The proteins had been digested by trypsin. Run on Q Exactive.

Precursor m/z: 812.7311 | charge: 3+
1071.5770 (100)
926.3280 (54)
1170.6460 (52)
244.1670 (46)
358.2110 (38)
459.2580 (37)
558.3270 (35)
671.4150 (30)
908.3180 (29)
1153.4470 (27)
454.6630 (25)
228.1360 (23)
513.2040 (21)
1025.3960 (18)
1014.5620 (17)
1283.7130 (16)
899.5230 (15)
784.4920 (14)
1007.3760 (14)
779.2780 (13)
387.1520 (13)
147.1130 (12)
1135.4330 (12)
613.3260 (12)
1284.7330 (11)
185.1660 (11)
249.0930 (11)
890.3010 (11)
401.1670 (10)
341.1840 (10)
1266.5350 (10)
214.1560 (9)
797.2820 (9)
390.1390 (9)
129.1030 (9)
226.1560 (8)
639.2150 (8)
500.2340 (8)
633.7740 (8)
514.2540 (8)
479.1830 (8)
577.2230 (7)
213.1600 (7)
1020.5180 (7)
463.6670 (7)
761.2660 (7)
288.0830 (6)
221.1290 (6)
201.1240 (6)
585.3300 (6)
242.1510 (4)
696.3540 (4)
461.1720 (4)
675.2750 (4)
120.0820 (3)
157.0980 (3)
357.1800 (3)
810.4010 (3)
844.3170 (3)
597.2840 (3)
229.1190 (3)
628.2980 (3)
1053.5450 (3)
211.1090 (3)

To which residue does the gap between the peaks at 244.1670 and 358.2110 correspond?
Measured gap 114.0440 versus residue mass 114.0429: a match to asparagine (N).

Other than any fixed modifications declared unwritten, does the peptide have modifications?
Yes, the peptide carries oxidation on M1 and carbamidomethylation on C5.

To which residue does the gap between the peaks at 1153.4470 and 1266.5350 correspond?
Spacing 113.0880 -> leucine or isoleucine (L/I), residue mass 113.0841.

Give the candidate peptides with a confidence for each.
M(ox)TTEC(cam)GTEVQIVGDDLLVTNPK
Assignment confidence: 99%

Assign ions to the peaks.
y1 at 147.1130, y2 at 244.1670, y3 at 358.2110, y4 at 459.2580, y5 at 558.3270, y6 at 671.4150, y7 at 784.4920, y8 at 899.5230, y9 at 1014.5620, y10 at 1071.5770, y11 at 1170.6460, y12 at 1283.7130, y19^3 at 696.3540, b2 at 249.0930, b4 at 479.1830, b5 at 639.2150, b7 at 797.2820, b8 at 926.3280, b9 at 1025.3960, b10 at 1153.4470, b11 at 1266.5350, y1-18 at 129.1030, y2-18 at 226.1560, y3-17 at 341.1840, y4-18^2 at 221.1290, y10-18 at 1053.5450, b4-18 at 461.1720, b7-18 at 779.2780, b8-18 at 908.3180, b9-18 at 1007.3760, b10-18 at 1135.4330, internal VG at 157.0980, internal IV-28 at 185.1660, internal VT at 201.1240, internal EV-18 at 211.1090, internal IV at 213.1600, internal QI-28 at 214.1560, internal VQ at 228.1360, internal EV at 229.1190, internal QI at 242.1510, internal GDD at 288.0830, internal EVQ at 357.1800, internal VGDD at 387.1520, internal GDDL at 401.1670